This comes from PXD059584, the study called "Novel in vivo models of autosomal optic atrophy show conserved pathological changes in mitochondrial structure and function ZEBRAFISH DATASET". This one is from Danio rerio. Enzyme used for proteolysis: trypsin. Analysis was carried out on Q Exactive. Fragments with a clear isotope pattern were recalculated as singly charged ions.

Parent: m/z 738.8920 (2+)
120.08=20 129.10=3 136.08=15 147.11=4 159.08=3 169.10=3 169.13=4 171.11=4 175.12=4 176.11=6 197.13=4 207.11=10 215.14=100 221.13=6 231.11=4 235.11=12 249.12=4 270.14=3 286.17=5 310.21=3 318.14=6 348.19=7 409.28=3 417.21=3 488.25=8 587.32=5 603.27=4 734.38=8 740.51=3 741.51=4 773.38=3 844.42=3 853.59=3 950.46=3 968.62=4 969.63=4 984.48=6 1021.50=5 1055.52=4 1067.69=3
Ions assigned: 215.14 is y(2)+ +PV; 286.17 is y(3)+ +A; 235.11 is b(2)+ +AY; 348.19 is b(3)+ +L; 950.46 is b(9)+; 1021.50 is b(10)+ +A; 197.13 is y(2)-H2O+; 207.11 is a(2)+; 169.10 is internal AP; 171.11 is internal AV; 270.14 is internal PTA; 417.21 is internal PTAF; 488.25 is internal PTAFA; 587.32 is internal PTAFAV; 120.08 is imm(F); 136.08 is imm(Y)
Proposed peptide: AYLADPTAFAVAAPV
Confidence in the match: moderate, 80%
Other contenders: none of these - very weak, 20%
Precursor neutral mass: 1475.769 Da